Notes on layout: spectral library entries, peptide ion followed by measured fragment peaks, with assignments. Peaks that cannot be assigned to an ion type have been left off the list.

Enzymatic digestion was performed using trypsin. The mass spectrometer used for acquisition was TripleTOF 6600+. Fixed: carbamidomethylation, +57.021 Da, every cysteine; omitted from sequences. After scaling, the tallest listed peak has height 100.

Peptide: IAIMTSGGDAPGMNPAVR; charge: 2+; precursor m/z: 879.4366
175.117	11	y1
417.218	16	internal AIMT
429.253	16	b4
442.271	21	y4
730.836	16	y15++
731.373	5	b8
787.373	11	y16++
841.433	100	y8
899.442	11	b10-H2O
912.476	11	y9
1027.508	16	y10
1084.510	42	y11
1141.550	42	y12
1202.539	5	b13
1228.580	53	y13
1329.629	58	y14
1460.633	11	y15
Estimated probability: 99%

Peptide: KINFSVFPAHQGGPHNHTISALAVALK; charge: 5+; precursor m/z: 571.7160
110.071	10	imm(H)
120.081	100	imm(F)
129.101	25	y1-H2O
130.085	7	y1-NH3
147.112	19	y1
260.198	13	y2
331.235	32	y3
430.304	35	y4
501.340	63	y5
503.294	10	b4
590.323	22	b5
614.432	16	y6
657.328	9	b18+++
672.371	9	b6-NH3
685.461	9	y7
689.396	84	b6
722.720	6	y21+++
723.058	15	y21+++ iso1
772.502	57	y8
836.474	21	b7
857.473	11	y17++
866.440	7	b16++
885.576	6	y9
1851.004	7	y18
1951.975	18	b18-H2O
2019.099	36	y20
2152.104	15	b20-H2O
2223.135	17	b21-H2O
Estimated probability: 99%